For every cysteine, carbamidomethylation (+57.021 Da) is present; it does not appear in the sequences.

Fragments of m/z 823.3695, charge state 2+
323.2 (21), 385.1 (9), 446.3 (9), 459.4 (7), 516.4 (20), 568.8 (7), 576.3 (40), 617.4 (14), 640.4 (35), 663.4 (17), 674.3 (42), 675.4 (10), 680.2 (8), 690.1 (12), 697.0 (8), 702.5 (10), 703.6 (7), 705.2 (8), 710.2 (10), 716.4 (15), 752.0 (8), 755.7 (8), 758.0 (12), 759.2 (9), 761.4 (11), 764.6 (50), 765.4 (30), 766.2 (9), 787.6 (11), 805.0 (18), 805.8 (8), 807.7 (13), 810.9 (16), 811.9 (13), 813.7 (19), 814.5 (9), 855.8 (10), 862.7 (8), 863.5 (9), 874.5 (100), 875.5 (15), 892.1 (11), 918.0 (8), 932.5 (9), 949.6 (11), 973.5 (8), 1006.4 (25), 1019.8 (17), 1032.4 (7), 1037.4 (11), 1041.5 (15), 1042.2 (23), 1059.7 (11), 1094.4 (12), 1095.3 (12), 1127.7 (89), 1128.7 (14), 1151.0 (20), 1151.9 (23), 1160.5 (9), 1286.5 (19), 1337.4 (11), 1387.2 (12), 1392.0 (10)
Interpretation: GLS(ph)T(ph)PGVSGITGAAAAR
How sure: almost certain
PTMs: phosphorylation on S3 and phosphorylation on T4
Elemental formula: C62H110N20O28P2
Precursor error: -1.8 ppm
Bonds covered: 7 of 16
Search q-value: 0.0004
Precursor neutral mass: 1644.724 Da
Fragment annotation: {"y5": 459.4, "y6": 516.4, "y7": 617.4, "y9": 787.6, "y10": 874.5, "y11": 973.5, "y13": 1127.7, "b7-H3PO4": 674.3, "b8-H3PO4": 761.4, "b11-H3PO4": 1032.4, "b13-H3PO4": 1160.5, "b7-H3PO4 M+1": 675.4, "y10 M+1": 875.5, "y13 M+1": 1128.7}

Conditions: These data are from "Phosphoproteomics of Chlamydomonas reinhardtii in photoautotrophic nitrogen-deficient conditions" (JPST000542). Sample conditions: organism: Chlamydomonas reinhardtii; material: cells; genotype: wild type; medium: photoautotrophic, nitrogen-deficient, air with 5% CO2. Digestion was done with trypsin. Instrument = LTQ Orbitrap. Fragment m/z values are accurate only to about 0.5.